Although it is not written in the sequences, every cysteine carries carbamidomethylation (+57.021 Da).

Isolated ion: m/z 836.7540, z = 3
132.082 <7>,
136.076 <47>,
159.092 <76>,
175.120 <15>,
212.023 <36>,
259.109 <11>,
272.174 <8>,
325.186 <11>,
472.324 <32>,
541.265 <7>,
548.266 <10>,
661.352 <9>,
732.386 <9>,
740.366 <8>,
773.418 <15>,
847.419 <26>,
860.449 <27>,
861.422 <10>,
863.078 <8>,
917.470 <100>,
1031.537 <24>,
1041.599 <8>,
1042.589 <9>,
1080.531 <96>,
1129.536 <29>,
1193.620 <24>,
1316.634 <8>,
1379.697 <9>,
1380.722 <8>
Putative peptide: EFGAPNLTDAIWLYGSGEDAIIR, 90%
Modifications: none
Chemical formula: C114H170N28O36
Theoretical neutral mass: 2507.2333 Da
Precursor mass error: +2.8 ppm
Cleavages seen: 8 of 22
Source protein: Cbb3-type cytochrome c oxidase subunit (ccoP, Q57F00)
Location: 229-251
Organism: Brucella abortus
Neutral mass: 2507.240 Da
Order taken from the database: E1-I11, G17-D19, A20-I22
Fragment assignments: 136.076 -> Y immonium, 159.092 -> W immonium, 175.120 -> y1, 259.109 -> b2-H2O, 325.186 -> PNL internal, 472.324 -> y4, 541.265 -> PNLTD internal, 773.418 -> y7, 860.449 -> y8, 917.470 -> y9, 1080.531 -> y10, 1193.620 -> y11, 1379.697 -> y12

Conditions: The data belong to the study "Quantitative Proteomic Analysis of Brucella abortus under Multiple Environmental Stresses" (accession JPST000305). The sample is from Brucella abortus. Conditions of this sample: strain: 104-M; material: cells. The protease used was trypsin. Data acquired on Q Exactive.